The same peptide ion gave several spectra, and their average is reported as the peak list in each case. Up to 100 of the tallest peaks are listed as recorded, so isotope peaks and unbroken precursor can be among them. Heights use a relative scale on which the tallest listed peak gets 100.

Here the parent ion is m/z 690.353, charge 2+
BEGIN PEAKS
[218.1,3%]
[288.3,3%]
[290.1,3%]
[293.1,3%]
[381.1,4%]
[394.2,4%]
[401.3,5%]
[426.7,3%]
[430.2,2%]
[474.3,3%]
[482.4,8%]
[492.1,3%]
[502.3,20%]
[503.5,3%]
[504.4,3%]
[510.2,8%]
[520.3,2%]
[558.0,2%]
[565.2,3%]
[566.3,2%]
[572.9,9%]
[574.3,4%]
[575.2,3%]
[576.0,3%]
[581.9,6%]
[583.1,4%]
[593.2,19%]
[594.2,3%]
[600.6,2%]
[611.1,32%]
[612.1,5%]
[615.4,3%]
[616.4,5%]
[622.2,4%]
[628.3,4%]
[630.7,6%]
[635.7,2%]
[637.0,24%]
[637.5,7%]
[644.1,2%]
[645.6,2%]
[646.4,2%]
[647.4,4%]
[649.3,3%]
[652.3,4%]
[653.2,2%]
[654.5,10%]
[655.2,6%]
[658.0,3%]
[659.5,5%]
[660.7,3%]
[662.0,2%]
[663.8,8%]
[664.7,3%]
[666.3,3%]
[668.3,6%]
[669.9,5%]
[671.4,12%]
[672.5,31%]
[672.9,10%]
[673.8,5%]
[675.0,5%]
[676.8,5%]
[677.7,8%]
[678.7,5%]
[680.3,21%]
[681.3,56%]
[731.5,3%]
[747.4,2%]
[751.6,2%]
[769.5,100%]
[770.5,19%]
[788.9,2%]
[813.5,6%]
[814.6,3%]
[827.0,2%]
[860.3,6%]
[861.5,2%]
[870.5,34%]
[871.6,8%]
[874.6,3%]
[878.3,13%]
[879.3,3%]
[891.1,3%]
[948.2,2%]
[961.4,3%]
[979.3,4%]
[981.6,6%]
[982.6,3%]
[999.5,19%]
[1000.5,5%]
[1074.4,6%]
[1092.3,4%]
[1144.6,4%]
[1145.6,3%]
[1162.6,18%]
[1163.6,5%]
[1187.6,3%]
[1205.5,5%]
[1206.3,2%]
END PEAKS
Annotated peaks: 288.3 = y2 +LR; 401.3 = y3 +I; 502.3 = y4 +T; 615.4 = y5 +L; 672.5 = y6 +G; 769.5 = y7 +P; 870.5 = y8 +T; 999.5 = y9 +E; 1162.6 = y10 +Y; 218.1 = b2 +GC[+57.0215]; 381.1 = b3 +Y; 510.2 = b4 +E; 611.1 = b5 +T; 878.3 = b8 +PGL; 979.3 = b9 +T; 1205.5 = b11 +IL; 981.6 = y9-H2O; 1144.6 = y10-H2O; 572.9 = y10-H2O++; 492.1 = b4-H2O; 593.2 = b5-H2O; 860.3 = b8-H2O; 961.4 = b9-H2O; 1074.4 = b10-H2O; 1187.6 = b11-H2O; 680.3 = a6; 681.3 = precursor-H2O++; 612.1 = b5 M+1; 770.5 = y7 M+1; 871.6 = y8 M+1; 879.3 = b8 M+1; 1000.5 = y9 M+1; 1163.6 = y10 M+1; 1206.3 = b11 M+1
Candidate: GC[+57.0215]YETPGLTILR - 0.99
Formula: C60H98N16O19S | Share of listed intensity explained: 63% | Protein match: Argininosuccinate synthase (arg12, O94354) | Order not fixed by the main ion series: G1-C2

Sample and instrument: Origin (species): Schizosaccharomyces pombe. Fragmentation was done with CID. Low-resolution MS/MS; allow 0.5 m/z on fragment masses.